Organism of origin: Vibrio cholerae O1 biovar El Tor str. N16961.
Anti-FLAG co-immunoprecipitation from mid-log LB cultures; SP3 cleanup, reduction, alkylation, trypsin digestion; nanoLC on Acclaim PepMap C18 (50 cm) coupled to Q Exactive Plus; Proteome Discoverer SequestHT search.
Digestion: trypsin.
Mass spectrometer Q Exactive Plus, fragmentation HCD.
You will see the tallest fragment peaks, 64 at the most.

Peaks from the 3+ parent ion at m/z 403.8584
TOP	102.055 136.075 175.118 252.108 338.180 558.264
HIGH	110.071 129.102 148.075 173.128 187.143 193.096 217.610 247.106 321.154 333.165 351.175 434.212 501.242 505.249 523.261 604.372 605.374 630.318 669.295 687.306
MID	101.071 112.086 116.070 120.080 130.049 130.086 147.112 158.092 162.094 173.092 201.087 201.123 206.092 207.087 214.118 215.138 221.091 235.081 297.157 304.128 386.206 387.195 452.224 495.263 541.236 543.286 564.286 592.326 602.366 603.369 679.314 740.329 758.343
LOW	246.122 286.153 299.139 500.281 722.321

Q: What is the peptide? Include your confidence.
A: HNVTAEGYYR (99%)

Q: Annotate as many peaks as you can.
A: y1 = 175.12, y2 = 338.18, y3 = 501.24, y4 = 558.26, y5 = 687.31, y6 = 758.34, b2 = 252.11, b3 = 351.18, b4 = 452.22, b5 = 523.26, y1-NH3 = 158.09, y2-NH3 = 321.15, y4-NH3 = 541.24, y5-H2O = 669.30, y6-H2O = 740.33, b2-NH3 = 235.08, b3-H2O = 333.17, b4-H2O = 434.21, b4-H2O++ = 217.61, b5-H2O = 505.25, a5 = 495.26, int. TA = 173.09, int. VT-CO = 173.13, int. GY-CO = 193.10, int. AE = 201.09, int. VT = 201.12, int. NV = 214.12, int. GY = 221.09, imm(E) = 102.06, imm(H) = 110.07, imm(R-NH3) = 112.09, imm(Y) = 136.08

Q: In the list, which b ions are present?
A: b2, b3, b4 and b5.